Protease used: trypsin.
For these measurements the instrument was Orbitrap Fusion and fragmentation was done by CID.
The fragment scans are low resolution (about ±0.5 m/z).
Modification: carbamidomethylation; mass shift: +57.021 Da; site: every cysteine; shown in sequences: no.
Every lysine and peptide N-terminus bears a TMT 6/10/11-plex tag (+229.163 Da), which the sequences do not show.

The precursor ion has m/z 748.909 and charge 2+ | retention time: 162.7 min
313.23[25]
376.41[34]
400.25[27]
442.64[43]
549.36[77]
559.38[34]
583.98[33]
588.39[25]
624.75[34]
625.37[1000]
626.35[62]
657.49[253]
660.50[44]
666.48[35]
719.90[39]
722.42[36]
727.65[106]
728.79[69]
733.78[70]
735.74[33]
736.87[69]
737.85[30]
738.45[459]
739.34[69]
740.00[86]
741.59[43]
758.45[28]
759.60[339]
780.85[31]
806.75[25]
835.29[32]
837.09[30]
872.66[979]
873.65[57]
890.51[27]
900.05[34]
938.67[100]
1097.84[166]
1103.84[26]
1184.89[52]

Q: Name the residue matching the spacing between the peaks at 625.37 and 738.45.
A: It works out to 113.08, which fits leucine or isoleucine (L/I) (residue mass 113.08).

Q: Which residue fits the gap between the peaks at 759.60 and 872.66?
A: Spacing 113.06 -> leucine or isoleucine (L/I), residue mass 113.08.

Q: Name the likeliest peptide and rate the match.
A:
  ETVTVLPGASFF, probability 99%

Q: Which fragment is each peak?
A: 625.37 y6, 872.66 b6, 738.45 y7, 759.60 b5, 1097.84 b9, 938.67 y9, 740.00 parent-H2O(2+), 739.34 y7 M+1, 626.35 y6 M+1, 873.65 b6 M+1, 1184.89 b10, 660.50 b4, 741.59 b5-H2O, 559.38 b3, 400.25 y3, 313.23 y2

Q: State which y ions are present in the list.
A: y2, y3, y6, y7 and y9.

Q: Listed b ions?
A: b3, b4, b5, b6, b9 and b10.

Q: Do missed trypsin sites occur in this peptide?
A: It has none.

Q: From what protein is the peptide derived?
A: Succinyl-CoA:3-ketoacid coenzyme A transferase 1, mitochondrial (Oxct1, Q9D0K2), residues 369 to 380.